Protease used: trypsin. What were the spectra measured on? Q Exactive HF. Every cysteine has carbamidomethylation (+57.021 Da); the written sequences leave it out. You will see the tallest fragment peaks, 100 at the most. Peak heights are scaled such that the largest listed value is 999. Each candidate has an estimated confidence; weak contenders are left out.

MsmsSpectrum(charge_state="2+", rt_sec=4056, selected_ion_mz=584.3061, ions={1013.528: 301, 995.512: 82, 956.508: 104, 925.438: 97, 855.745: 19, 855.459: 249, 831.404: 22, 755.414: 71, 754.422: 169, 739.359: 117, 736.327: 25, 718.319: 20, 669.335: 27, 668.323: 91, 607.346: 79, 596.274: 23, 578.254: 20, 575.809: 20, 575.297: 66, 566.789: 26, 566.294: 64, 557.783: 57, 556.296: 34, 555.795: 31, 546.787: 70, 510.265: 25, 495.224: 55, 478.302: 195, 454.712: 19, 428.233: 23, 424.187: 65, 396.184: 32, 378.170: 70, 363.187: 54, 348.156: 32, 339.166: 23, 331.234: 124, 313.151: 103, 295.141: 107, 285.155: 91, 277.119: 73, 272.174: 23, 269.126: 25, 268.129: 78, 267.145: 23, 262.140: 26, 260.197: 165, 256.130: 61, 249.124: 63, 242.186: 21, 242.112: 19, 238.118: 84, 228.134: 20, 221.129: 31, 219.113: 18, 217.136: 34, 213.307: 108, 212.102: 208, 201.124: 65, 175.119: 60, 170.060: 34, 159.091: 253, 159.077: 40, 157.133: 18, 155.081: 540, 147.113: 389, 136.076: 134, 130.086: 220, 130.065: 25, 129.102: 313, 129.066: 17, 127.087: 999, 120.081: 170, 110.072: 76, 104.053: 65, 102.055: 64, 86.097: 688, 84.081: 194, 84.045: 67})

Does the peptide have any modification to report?
No.

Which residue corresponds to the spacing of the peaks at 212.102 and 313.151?
It works out to 101.049, which fits threonine (T) (residue mass 101.048).

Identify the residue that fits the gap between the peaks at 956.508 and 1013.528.
Gap 57.020: glycine (G), residue mass 57.021.

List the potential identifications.
GPGTTFEFALK - near certain, 99%

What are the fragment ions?
84.045: E-H2O immonium
84.081: K-NH3 immonium
86.097: L/I immonium
102.055: E immonium
120.081: F immonium
127.087: a(2)
129.102: y(1)-H2O
130.086: y(1)-NH3
147.113: y(1)
155.081: b(2)
159.077: int GT
212.102: b(3)
219.113: int FA
221.129: int TF-CO
238.118: int PGT-H2O
242.186: y(2)-H2O
249.124: int TF
256.130: int PGT
260.197: y(2)
277.119: int FE
285.155: a(4)
295.141: b(4)-H2O
313.151: b(4)
331.234: y(3)
348.156: int EFA
396.184: b(5)-H2O
424.187: int FEF
428.233: y(7)^2
478.302: y(4)
495.224: int FEFA
546.787: y(10)-H2O^2
555.795: y(10)^2
556.296: y(10)^2 M+1
575.297: precursor-H2O^2
607.346: y(5)
855.459: y(7)
956.508: y(8)
995.512: y(9)-H2O
1013.528: y(9)

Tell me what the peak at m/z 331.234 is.
m/z 331.234 is assigned as y(3), that is, the last 3 residues (ALK), charge 1+.

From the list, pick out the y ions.
y1, y2, y3, y4, y5, y7, y8, y9 and y10.

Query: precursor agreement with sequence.
Error in ppm: +0.4 (calculated m/z 584.3059).